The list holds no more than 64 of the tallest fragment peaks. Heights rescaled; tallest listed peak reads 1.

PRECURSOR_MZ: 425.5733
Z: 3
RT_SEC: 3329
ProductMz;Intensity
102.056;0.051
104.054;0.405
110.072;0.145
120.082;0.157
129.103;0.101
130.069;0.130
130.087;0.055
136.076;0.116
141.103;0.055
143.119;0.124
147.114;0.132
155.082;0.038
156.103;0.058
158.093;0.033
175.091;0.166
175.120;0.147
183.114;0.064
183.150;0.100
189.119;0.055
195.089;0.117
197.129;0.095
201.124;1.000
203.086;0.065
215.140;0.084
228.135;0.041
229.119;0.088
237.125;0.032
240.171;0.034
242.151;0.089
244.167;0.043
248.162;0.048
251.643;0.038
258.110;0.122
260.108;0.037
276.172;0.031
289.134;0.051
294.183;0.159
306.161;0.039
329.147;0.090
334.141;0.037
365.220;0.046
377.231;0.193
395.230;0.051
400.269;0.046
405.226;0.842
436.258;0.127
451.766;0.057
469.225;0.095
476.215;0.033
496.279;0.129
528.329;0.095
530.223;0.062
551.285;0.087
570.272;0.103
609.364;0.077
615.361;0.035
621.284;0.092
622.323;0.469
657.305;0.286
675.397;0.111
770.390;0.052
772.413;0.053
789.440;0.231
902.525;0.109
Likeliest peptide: MAGIINFQRPK
Estimated confidence: 99%
Other contenders: -
Formula: C57H95N17O14S | Theoretical neutral mass: 1273.6965 Da | Mass error: +1.2 ppm | Explained intensity: 25% | Backbone bonds with an ion: 9 of 10 | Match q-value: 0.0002 | Precursor neutral mass: 1273.698 Da | Order not fixed by the main ion series: M1-A2
Annotation: {"104.054": "imm(M)", "789.440": "y6", "175.091": "a2", "120.082": "imm(F)", "147.114": "y1", "675.397": "y5", "902.525": "y7", "129.103": "y1-H2O", "528.329": "y4", "242.151": "int AGI", "203.086": "b2", "451.766": "y7++", "130.087": "y1-NH3", "772.413": "y6-NH3", "400.269": "y3", "244.167": "y2", "260.108": "b3"}
Looks chimeric with: HGPIPLSTYMR (3+, m/z 424.56): y1 175.120, b2 195.089, y2 306.161, b4 405.226, y3 469.225, y4 570.272, b6 615.361, y5 657.305, y6 770.390

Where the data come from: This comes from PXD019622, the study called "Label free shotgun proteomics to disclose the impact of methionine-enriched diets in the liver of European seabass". The sample material stems from Dicentrarchus labrax. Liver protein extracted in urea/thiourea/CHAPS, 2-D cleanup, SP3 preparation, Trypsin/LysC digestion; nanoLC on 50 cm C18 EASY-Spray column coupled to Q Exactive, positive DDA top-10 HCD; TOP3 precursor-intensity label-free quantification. Cleavage enzyme: trypsin. Acquisition was done on Q Exactive.